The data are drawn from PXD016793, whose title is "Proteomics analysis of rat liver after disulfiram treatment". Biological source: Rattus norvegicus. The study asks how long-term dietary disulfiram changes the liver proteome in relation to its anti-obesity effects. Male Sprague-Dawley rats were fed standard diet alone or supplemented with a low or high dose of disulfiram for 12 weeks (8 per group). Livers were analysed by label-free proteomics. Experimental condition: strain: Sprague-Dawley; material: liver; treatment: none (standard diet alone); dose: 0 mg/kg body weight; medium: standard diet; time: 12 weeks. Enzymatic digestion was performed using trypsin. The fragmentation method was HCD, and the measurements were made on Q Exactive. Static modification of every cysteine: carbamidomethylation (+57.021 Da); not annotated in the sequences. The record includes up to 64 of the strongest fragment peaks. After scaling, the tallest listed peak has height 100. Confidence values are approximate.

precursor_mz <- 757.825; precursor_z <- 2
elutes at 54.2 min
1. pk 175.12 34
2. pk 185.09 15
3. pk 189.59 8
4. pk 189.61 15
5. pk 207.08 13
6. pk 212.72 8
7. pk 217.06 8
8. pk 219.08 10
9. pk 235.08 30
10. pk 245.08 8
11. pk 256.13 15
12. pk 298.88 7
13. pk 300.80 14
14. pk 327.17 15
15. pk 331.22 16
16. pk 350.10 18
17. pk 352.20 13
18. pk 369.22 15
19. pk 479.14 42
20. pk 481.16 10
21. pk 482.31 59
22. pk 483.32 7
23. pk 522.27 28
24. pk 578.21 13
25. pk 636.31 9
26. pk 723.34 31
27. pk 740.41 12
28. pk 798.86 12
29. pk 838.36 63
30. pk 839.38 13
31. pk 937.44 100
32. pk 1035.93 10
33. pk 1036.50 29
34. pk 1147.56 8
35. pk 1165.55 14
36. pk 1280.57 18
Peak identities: {"y1": 175.12, "y4": 522.27, "y5": 636.31, "y6": 723.34, "y7": 838.36, "y8": 937.44, "y9": 1036.50, "y10": 1165.55, "y11": 1280.57, "b2": 235.08, "b3": 350.10, "b4": 479.14, "b5": 578.21, "b2-H2O": 217.06, "a2": 207.08, "internal DE": 245.08}
First choice: M(+15.99)SDEVVDSNPYSR
Certainty: near certain, 99%
Other possibilities: none
Molecular formula: C61H95N17O26S
Monoisotopic mass: 1513.6355 Da
Matched intensity: 62%
Cleavages seen: 9 of 12
Protein: Ubiquitin-like modifier-activating enzyme 5 (Uba5, Q5M7A4)
Residues the ladder does not order: M1-S2, P10-S12